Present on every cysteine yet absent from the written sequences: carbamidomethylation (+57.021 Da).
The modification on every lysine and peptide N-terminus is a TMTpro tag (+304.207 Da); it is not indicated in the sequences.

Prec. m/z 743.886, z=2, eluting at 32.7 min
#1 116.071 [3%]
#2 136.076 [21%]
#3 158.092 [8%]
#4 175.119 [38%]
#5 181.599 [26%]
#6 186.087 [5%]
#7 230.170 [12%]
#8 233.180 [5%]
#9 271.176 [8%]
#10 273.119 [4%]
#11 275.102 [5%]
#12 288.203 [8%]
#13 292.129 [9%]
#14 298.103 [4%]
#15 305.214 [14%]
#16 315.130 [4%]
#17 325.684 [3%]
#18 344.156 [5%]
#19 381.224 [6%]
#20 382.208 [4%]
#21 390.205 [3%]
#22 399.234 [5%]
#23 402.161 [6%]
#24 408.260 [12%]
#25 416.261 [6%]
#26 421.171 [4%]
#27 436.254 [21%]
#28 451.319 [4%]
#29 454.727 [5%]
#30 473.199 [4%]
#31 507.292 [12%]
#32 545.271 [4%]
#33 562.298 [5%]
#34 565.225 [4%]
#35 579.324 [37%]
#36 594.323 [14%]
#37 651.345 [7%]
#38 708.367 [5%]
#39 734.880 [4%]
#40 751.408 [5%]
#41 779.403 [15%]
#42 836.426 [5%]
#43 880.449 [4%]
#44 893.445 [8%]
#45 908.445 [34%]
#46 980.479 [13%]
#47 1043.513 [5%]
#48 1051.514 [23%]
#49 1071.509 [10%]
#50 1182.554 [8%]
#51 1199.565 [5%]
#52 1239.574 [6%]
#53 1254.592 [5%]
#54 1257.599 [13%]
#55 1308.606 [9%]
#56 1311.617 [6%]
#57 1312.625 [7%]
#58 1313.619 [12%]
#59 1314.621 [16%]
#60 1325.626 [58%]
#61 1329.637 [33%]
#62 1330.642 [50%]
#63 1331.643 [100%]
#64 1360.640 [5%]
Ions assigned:
175.119 → y1
288.203 → y2
416.261 → y3
579.324 → y4
708.367 → y5
836.426 → y6
893.445 → y7
980.479 → y8
1051.514 → y9
436.254 → b1
507.292 → b2
594.323 → b3
651.345 → b4
779.403 → b5
908.445 → b6
1071.509 → b7
1199.565 → b8
158.092 → y1-17
271.176 → y2-17
399.234 → y3-17
562.298 → y4-17
408.260 → a1
751.408 → a5
880.449 → a6
1043.513 → a7
734.880 → parent-18^2+
186.087 → internal GQ
273.119 → internal SGQ
292.129 → internal YQ
315.130 → internal GQE
344.156 → internal ASGQ
402.161 → internal SGQE
421.171 → internal QEY
136.076 → imm. Y
305.214 → tag ion
Proposed peptide: MASGQEYQIR
Assignment confidence: 99%
Calculated monoisotopic mass: 1485.7571 Da; Explained intensity: 48%; Backbone bonds with an ion: 9 of 9; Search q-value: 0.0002; Source protein: 7-alpha-hydroxycholest-4-en-3-one 12-alpha-hydroxylase (Cyp8b1, O88962); Residues: 367-376; Taxon: Mus musculus; Neutral mass: 1485.757 Da

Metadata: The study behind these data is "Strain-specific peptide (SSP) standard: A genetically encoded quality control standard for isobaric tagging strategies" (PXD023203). The sample originates from Mus musculus. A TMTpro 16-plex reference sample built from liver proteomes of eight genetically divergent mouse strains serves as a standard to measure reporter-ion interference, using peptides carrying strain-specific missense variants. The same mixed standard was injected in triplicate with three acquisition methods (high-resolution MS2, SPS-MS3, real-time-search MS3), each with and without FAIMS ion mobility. Sample details: material: liver; mixed channels: liver from 8 mouse strains (129S1/SvImJ, A/J, C57BL/6J, CAST/EiJ, NOD/ShiLtJ, NZO/HlLtJ, PWK/PhJ, WSB/EiJ). Digestion enzyme: trypsin. The instrument in this experiment was Orbitrap Eclipse; ions were fragmented by HCD.